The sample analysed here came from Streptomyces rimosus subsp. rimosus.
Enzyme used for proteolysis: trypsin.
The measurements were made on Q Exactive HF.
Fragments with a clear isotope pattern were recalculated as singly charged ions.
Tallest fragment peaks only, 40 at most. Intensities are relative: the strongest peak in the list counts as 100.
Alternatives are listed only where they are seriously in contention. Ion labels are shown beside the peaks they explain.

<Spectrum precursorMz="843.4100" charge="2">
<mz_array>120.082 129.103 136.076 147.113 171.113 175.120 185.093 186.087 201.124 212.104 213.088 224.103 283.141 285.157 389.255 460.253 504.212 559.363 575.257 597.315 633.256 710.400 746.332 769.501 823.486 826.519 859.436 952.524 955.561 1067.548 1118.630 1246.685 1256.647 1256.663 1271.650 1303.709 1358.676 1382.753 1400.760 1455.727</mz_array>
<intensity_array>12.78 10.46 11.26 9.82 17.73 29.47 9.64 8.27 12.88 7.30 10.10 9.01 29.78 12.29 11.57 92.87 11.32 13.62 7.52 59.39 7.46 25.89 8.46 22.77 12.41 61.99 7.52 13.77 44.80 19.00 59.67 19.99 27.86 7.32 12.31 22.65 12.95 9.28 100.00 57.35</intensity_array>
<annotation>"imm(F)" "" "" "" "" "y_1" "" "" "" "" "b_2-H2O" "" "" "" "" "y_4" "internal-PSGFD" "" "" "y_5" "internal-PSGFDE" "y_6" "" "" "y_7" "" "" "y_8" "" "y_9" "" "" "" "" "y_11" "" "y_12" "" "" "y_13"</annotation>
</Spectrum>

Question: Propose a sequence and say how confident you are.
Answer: {"(ac)-STPSGFDELIHPSTR": "near certain"}

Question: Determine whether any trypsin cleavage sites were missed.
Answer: None were missed.

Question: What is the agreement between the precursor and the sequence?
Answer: The deviation from the calculated m/z of 843.4101 is -0.1 ppm.

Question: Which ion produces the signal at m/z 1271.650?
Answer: The m/z 1271.650 peak is y_11, meaning the last 11 residues (GFDELIHPSTR), charge 1+.

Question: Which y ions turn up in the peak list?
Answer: y1, y4, y5, y6, y7, y8, y9, y11, y12 and y13.